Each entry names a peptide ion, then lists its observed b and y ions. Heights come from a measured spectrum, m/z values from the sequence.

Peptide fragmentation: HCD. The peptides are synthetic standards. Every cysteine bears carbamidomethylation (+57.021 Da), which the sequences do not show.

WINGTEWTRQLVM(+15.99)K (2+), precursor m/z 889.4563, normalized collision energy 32
147.11 ... 312 "y1"
294.15 ... 1000 "y2"
300.17 ... 463 "b2"
393.22 ... 203 "y3"
414.21 ... 112 "b3"
636.81 ... 344 "b10^2+"
739.87 ... 860 "y12^2+"
796.42 ... 379 "y13^2+"
891.51 ... 194 "y7"
1077.59 ... 181 "y8"
1206.63 ... 208 "y9"
1272.61 ... 117 "b10"
1364.70 ... 136 "y11"
1385.70 ... 177 "b11"
1478.74 ... 328 "y12"
1484.76 ... 456 "b12"

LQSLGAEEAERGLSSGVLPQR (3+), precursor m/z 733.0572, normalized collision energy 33
175.12 ... 145 "y1"
242.15 ... 322 "b2"
329.18 ... 115 "b3"
400.23 ... 52 "y3"
585.34 ... 59 "y11^2+"
685.38 ... 74 "y13^2+"
749.90 ... 129 "y14^2+"
814.42 ... 180 "y15^2+"
849.94 ... 123 "y16^2+"
878.45 ... 628 "y17^2+"
934.99 ... 239 "y18^2+"
978.51 ... 1000 "y19^2+"
1042.54 ... 63 "y20^2+"

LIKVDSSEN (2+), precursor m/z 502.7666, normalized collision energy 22
133.06 ... 819 "y1"
227.18 ... 500 "b2"
262.10 ... 100 "y2"
349.14 ... 51 "y3"
355.27 ... 50 "b3"
372.22 ... 14 "b7^2+"
436.17 ... 85 "y4"
436.74 ... 167 "b8^2+"
454.34 ... 81 "b4"
551.19 ... 57 "y5"
569.37 ... 168 "b5"
650.26 ... 132 "y6"
656.40 ... 87 "b6"
743.43 ... 149 "b7"
778.36 ... 1000 "y7"
872.47 ... 876 "b8"
891.44 ... 123 "y8"

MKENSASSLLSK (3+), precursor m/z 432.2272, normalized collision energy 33
147.11 ... 316 "y1"
230.66 ... 22 "y4^2+"
234.14 ... 897 "y2"
260.14 ... 76 "b2"
274.18 ... 13 "y5^2+"
295.63 ... 52 "b5^2+"
317.69 ... 16 "y6^2+"
347.23 ... 591 "y3"
389.19 ... 59 "b3"
460.31 ... 281 "y4"
503.23 ... 28 "b4"
518.27 ... 12 "y10^2+"
547.34 ... 408 "y5"
582.32 ... 97 "y11^2+"
590.26 ... 170 "b5"
634.38 ... 1000 "y6"
661.30 ... 40 "b6"
705.41 ... 112 "y7"
748.33 ... 9 "b7"
835.36 ... 23 "b8"
906.49 ... 22 "y9"
948.45 ... 11 "b9"
1035.53 ... 17 "y10"

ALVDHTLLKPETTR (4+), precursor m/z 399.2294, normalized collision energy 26
175.12 ... 27 "y1"
185.13 ... 141 "b2"
268.64 ... 1 "b5^2+"
276.17 ... 5 "y2"
302.16 ... 517 "y5^2+"
319.17 ... 2 "b6^2+"
353.54 ... 2 "y9^3+"
366.21 ... 61 "y6^2+"
377.21 ... 72 "y3"
399.23 ... 413 "y10^3+"
422.75 ... 29 "y7^2+"
437.57 ... 245 "y11^3+"
470.60 ... 1000 "y12^3+"
473.93 ... 6 "b13^3+"
479.29 ... 55 "y8^2+"
506.26 ... 57 "y4"
508.29 ... 259 "y13^3+"
529.81 ... 149 "y9^2+"
536.28 ... 2 "b5"
598.34 ... 79 "y10^2+"
603.31 ... 367 "y5"
655.86 ... 135 "y11^2+"
705.39 ... 20 "y12^2+"
710.40 ... 3 "b13^2+"
731.40 ... 25 "y6"
844.49 ... 15 "y7"
957.57 ... 9 "y8"
1058.62 ... 6 "y9"